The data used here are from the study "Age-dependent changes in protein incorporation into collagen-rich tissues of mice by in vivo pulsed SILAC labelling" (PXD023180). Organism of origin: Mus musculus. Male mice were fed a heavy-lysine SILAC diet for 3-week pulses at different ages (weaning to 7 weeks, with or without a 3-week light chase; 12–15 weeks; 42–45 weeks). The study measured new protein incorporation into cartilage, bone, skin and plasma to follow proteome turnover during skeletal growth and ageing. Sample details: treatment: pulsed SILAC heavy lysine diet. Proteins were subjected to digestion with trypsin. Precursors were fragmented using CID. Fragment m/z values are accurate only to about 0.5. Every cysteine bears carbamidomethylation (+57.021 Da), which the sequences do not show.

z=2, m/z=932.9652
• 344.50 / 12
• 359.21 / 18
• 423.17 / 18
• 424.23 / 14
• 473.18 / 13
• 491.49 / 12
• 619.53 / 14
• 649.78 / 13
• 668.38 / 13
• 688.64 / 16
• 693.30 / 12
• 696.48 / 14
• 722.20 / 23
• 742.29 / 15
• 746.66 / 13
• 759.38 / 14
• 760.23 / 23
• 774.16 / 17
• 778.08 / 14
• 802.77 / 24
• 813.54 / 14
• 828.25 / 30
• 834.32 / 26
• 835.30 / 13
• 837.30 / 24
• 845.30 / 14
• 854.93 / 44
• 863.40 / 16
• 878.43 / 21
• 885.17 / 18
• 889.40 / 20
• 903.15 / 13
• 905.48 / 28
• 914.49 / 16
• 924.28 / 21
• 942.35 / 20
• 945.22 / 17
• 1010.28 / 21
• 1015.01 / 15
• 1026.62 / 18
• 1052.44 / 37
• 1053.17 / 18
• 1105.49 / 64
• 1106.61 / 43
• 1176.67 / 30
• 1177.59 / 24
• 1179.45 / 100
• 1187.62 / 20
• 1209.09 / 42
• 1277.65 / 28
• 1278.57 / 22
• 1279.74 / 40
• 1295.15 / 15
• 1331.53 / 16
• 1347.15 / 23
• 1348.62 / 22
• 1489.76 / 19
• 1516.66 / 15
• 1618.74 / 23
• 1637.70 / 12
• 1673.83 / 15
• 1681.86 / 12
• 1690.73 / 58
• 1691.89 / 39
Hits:
  CAVDAATAYENILNAIR | 99%
Modifications: only the fixed ones; Precursor mass error: +0.5 ppm; Share of listed intensity explained: 38%; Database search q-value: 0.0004; Protein's organism: Mus musculus; Observed mass: 1863.916 Da
Explained peaks: 359.21 (y3); 473.18 (y4); 742.29 (b8-H2O); 760.23 (b8); 813.54 (y7); 942.35 (y8); 1052.44 (b10); 1105.49 (y9); 1106.61 (y9 isotope); 1176.67 (y10); 1177.59 (y10 isotope); 1277.65 (y11); 1278.57 (y11 isotope); 1279.74 (b12); 1348.62 (y12); 1489.76 (b14-NH3); 1516.66 (y14-H2O); 1673.83 (b16-NH3); 1690.73 (b16); 1691.89 (b16 isotope)